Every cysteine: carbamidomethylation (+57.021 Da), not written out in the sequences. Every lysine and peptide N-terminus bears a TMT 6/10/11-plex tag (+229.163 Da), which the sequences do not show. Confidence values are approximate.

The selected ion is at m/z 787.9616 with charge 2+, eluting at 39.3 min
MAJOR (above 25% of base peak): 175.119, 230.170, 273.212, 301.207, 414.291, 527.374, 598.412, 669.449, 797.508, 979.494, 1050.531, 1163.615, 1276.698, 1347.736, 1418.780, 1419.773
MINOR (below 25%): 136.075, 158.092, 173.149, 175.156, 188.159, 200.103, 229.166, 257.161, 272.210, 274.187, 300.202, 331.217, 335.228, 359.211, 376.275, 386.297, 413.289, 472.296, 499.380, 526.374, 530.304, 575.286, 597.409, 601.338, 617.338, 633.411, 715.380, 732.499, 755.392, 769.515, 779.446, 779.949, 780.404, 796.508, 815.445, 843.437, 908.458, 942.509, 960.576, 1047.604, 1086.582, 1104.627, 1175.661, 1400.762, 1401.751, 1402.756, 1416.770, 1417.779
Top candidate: ELENQVGSLK
Match confidence: fairly high
Calculated mass: 1573.9081 Da
Matched intensity: 17%
Cleavages seen: 7 of 9
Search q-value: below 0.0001
Protein: Sarcolemmal membrane-associated protein (SLMAP, Q14BN4)
Position in protein: 717-726
Species: Homo sapiens
Precursor neutral mass: 1573.909 Da
What each peak is:
230.170	cleaved tag
331.217	a1+
359.211	b1+
376.275	y1+
472.296	b2+
601.338	b3+
633.411	y4+
715.380	b4+
779.446	parent-NH3++
779.949	parent-NH3++ M+1
815.445	a5+
843.437	b5+
942.509	b6+

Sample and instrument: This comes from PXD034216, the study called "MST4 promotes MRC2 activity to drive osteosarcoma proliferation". Taxon: Homo sapiens. Sample conditions: strain: SaOS-2; material: osteosarcoma cells; tmt mix: MST4 overexpression and empty vector control, three replicates each. For digestion, trypsin was used. Data were collected with HCD fragmentation on Orbitrap Fusion.